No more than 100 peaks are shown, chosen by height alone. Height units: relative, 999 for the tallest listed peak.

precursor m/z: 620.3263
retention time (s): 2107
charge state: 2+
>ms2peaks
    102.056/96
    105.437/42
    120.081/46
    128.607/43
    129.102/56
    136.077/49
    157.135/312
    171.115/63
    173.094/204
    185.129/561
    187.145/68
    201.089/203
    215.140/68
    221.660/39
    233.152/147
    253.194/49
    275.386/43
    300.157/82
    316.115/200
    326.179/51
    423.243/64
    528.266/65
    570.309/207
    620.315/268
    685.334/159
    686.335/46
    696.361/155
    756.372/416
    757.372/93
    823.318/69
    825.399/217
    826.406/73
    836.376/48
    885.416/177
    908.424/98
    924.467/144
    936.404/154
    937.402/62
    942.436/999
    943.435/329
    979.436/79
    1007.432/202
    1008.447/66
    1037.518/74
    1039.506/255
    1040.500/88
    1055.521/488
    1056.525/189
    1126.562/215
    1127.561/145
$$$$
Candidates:
#1 IALGEADFTRF (almost certain, 99%)
Mods: none; Formula: C57H86N14O17; Monoisotopic mass: 1238.6295 Da; Precursor mass error: +6.9 ppm; Cleavages seen: 8 of 10; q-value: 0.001; From protein: Mandelate racemase/muconate lactonizing enzyme family protein (GFC01_00335, A0A6N7ILC9); Protein positions: 254-264; Measured neutral mass: 1238.638 Da; Peptide ends: one end was not made by the enzyme; Residues the ladder does not order: T9-F11
Fragment annotation: 102.056 = immonium E, 120.081 = immonium F, 157.135 = a2, 171.115 = internal LG, 173.094 = internal EA-CO, 185.129 = b2, 201.089 = internal EA, 300.157 = internal LGE, 316.115 = internal EAD, 423.243 = y3, 528.266 = y9^2, 570.309 = y4, 685.334 = y5, 686.335 = y5 isotope, 756.372 = y6, 757.372 = y6 isotope, 885.416 = y7, 942.436 = y8, 943.435 = y8 isotope, 1037.518 = y9-H2O, 1055.521 = y9, 1056.525 = y9 isotope, 1126.562 = y10, 1127.561 = y10 isotope

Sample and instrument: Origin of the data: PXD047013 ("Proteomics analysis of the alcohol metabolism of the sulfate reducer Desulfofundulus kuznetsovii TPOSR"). The specimen is from Desulfofundulus sp. TPOSR. Conditions of this sample: strain: TPOSR (DSM 110707); genome: GCF_011393055.1; material: cells; treatment: methanol (20 mM) as electron donor; time: mid-exponential phase. Cleaved with trypsin. Run on Orbitrap Exploris 480, fragmented with HCD.